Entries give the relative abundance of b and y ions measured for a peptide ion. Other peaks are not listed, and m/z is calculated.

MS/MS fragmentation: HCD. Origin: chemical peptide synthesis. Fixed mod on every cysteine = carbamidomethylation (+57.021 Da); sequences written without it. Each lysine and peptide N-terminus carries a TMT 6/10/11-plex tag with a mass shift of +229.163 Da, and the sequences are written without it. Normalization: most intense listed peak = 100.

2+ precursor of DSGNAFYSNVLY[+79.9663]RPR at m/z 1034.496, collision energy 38
175.119 / 9 [y1]
272.172 / 19 [y2]
345.197 / 100 [b1]
428.273 / 3 [y3]
432.229 / 11 [b2]
489.251 / 10 [b3]
603.294 / 25 [b4]
671.302 / 5 [y4]
674.331 / 24 [b5]
784.387 / 8 [y5]
821.399 / 22 [b6]
862.401 / 11 [y14++]
883.455 / 3 [y6]
898.914 / 4 [b13++]
947.440 / 6 [b14++]
984.462 / 9 [b7]
997.498 / 4 [y7]
1071.495 / 3 [b8]
1084.530 / 9 [y8]
1185.537 / 10 [b9]
1247.593 / 5 [y9]
1284.606 / 5 [b10]
1394.662 / 3 [y10]
1397.690 / 4 [b11]
1723.795 / 4 [y14]

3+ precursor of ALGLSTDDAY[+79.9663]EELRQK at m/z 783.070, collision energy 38
301.207 / 100 [b1]
330.721 / 13 [y3++]
376.276 / 52 [y1]
387.263 / 74 [y4++]
414.291 / 56 [b2]
451.785 / 29 [y5++]
471.313 / 52 [b3]
504.334 / 43 [y2]
516.306 / 9 [y6++]
584.397 / 52 [b4]
637.821 / 4 [y7++]
660.435 / 6 [y3]
671.429 / 22 [b5]
673.339 / 76 [y8++]
730.853 / 40 [y9++]
772.477 / 6 [b6]
773.519 / 7 [y4]
788.366 / 6 [y10++]
838.890 / 6 [y11++]
882.406 / 15 [y12++]
887.504 / 23 [b7]
902.562 / 3 [y5]
922.437 / 5 [b14++]
938.948 / 4 [y13++]
967.459 / 16 [y14++]
986.467 / 3 [b15++]
1002.531 / 37 [b8]
1024.001 / 13 [y15++]
1031.605 / 3 [y6]
1073.568 / 13 [b9]
1274.634 / 2 [y7]
1316.597 / 3 [b10]
1345.672 / 3 [y8]
1445.640 / 2 [b11]
1460.698 / 2 [y9]
1574.682 / 2 [b12]
1575.725 / 3 [y10]
1763.805 / 2 [y12]

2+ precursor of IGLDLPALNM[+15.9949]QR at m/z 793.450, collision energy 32
175.119 / 12 [y1]
303.178 / 4 [y2]
343.254 / 33 [b1]
400.276 / 12 [b2]
450.213 / 1 [y3]
513.360 / 13 [b3]
564.256 / 2 [y4]
628.387 / 100 [b4]
677.340 / 1 [y5]
741.471 / 35 [b5]
838.524 / 2 [b6]
845.430 / 19 [y7]
909.561 / 13 [b7]
958.514 / 35 [y8]
1022.645 / 11 [b8]
1073.541 / 8 [y9]
1136.688 / 7 [b9]
1186.625 / 3 [y10]
1243.646 / 18 [y11]
1283.723 / 2 [b10]
1411.782 / 3 [b11]

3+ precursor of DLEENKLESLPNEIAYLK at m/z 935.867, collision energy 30
345.197 / 20 [b1]
376.276 / 42 [y1]
458.281 / 7 [b2]
489.360 / 21 [y2]
587.324 / 6 [b3]
588.845 / 11 [y8++]
594.337 / 15 [b6++]
645.387 / 3 [y9++]
650.879 / 15 [b7++]
652.423 / 28 [y3]
715.401 / 46 [b8++]
716.366 / 10 [b4]
723.460 / 44 [y4]
758.917 / 64 [b9++]
815.459 / 100 [b10++]
836.544 / 15 [y5]
921.006 / 12 [b12++]
965.587 / 5 [y6]
985.528 / 34 [b13++]
1042.070 / 17 [b14++]
1045.617 / 7 [y14++]
1077.588 / 18 [b15++]
1079.630 / 8 [y7]
1159.120 / 7 [b16++]
1174.659 / 5 [y16++]
1176.683 / 55 [y8]
1215.662 / 6 [b17++]
1231.201 / 5 [y17++]
1376.799 / 9 [y10]
1629.910 / 6 [b10]

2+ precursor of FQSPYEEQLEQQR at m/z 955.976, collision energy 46
175.119 / 68 [y1]
303.178 / 12 [y2]
377.239 / 100 [b1]
431.236 / 20 [y3]
505.297 / 75 [b2]
560.279 / 8 [y4]
592.329 / 62 [b3]
673.363 / 6 [y5]
689.382 / 3 [b4]
801.421 / 8 [y6]
852.445 / 17 [b5]
930.464 / 8 [y7]
981.488 / 17 [b6]
1059.506 / 2 [y8]
1110.531 / 9 [b7]
1222.570 / 1 [y9]
1238.589 / 2 [b8]
1319.623 / 3 [y10]

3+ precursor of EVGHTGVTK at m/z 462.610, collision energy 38
326.684 / 34 [b4++]
359.213 / 13 [b1]
376.276 / 38 [y1]
377.208 / 25 [b5++]
405.719 / 23 [b6++]
458.281 / 15 [b2]
477.323 / 84 [y2]
515.303 / 100 [b3]
576.392 / 25 [y3]
633.413 / 59 [y4]
652.362 / 11 [b4]
734.461 / 20 [y5]

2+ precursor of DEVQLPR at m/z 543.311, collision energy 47
175.119 / 41 [y1]
272.172 / 45 [y2]
345.197 / 36 [b1]
385.256 / 9 [y3]
474.240 / 100 [b2]
513.314 / 8 [y4]
573.308 / 79 [b3]
612.383 / 17 [y5]
701.367 / 66 [b4]
741.425 / 29 [y6]
814.451 / 6 [b5]

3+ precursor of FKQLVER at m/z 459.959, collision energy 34
175.119 / 100 [y1]
367.752 / 14 [b2++]
431.781 / 57 [b3++]
488.323 / 86 [b4++]
501.319 / 14 [y6++]
537.857 / 57 [b5++]
602.379 / 86 [b6++]

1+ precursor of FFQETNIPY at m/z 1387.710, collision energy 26
377.239 / 2 [b1]
524.307 / 3 [b2]
652.366 / 4 [b3]
781.408 / 8 [b4]
882.456 / 8 [b5]
996.499 / 47 [b6]
1109.583 / 100 [b7]
1206.636 / 2 [b8]

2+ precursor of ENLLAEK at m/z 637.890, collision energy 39
359.213 / 69 [b1]
376.276 / 87 [y1]
473.256 / 78 [b2]
505.318 / 51 [y2]
576.355 / 94 [y3]
586.340 / 100 [b3]
689.440 / 60 [y4]
699.424 / 78 [b4]
770.461 / 45 [b5]
802.524 / 22 [y5]
899.504 / 39 [b6]
916.567 / 34 [y6]